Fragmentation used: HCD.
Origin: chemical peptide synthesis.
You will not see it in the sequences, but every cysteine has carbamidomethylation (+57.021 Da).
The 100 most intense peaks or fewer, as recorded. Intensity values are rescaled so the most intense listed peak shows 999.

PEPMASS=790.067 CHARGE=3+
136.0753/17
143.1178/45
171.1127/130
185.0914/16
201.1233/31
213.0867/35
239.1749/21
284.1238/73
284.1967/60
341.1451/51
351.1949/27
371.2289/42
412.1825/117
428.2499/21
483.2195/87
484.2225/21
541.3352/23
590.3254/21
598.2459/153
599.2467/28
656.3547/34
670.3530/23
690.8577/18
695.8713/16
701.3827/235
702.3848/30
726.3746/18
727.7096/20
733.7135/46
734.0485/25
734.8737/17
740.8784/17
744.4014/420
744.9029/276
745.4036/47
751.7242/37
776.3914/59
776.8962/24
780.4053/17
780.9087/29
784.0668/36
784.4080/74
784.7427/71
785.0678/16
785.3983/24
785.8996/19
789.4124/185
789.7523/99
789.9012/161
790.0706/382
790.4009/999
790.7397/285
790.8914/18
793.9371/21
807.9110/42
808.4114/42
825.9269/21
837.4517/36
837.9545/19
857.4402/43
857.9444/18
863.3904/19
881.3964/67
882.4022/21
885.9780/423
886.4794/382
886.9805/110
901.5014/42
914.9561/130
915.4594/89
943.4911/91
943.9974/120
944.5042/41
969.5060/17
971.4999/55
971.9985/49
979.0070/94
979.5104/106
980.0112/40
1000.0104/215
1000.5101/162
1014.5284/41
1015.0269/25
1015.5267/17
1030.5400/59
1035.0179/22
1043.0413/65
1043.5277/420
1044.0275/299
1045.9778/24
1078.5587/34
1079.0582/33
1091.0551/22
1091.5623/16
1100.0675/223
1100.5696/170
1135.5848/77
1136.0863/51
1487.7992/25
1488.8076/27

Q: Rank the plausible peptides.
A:
1) DPAGAADPSVPPNPLTHLSLQDR (prob. 0.99)

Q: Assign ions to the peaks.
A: 790.4009 [precursor+++ 13C]; 885.9780 [y16++]; 744.4014 [y13++]; 790.0706 [precursor+++]; 886.4794 [y16++ 13C]; 790.7397 [precursor+++ 13C2]; 744.9029 [y13++ 13C]; 598.2459 [b7]; 943.9974 [y17++ 13C]; 412.1825 [b5]; 886.9805 [y16++ 13C2]; 979.5104 [y18++ 13C]; 979.0070 [y18++]; 943.4911 [y17++]; 483.2195 [b6]; 784.4080 [precursor-H2O+++ 13C]; 284.1238 [b3]; 784.7427 [precursor-H2O+++ 13C2]; 881.3964 [b10]; 1043.0413 [y20++]; 341.1451 [b4]; 745.4036 [y13++ 13C2]; 944.5042 [y17++ 13C2]; 1014.5284 [y19++]; 980.0112 [y18++ 13C2]; 751.7242 [y22+++]; 784.0668 [precursor-H2O+++]; 837.4517 [y15++]; 213.0867 [b2]; 1078.5587 [y21++]; 1079.0582 [y21++ 13C]; 201.1233 [int(LS)]; 599.2467 [b7 13C]; 1488.8076 [y13 13C]; 1487.7992 [y13]; 1015.0269 [y19++ 13C]; 484.2225 [b6 13C]; 793.9371 [y14++]; 882.4022 [b10 13C]; 590.3254 [y10++]; 837.9545 [y15++ 13C]; 863.3904 [b10-H2O]; 1015.5267 [y19++ 13C2]; 969.5060 [y8]; 185.0914 [a2]; 695.8713 [y12++]
Apparently also in the isolation window: VALSGLDVYAHNVETVPELQSK (3+, m/z 790.42): 171.1127 [b2]; 284.1967 [b3]; 371.2289 [b4]; 428.2499 [b5]; 541.3352 [b6]; 701.3827 [y6]; 901.5014 [y8]; 1030.5400 [y9]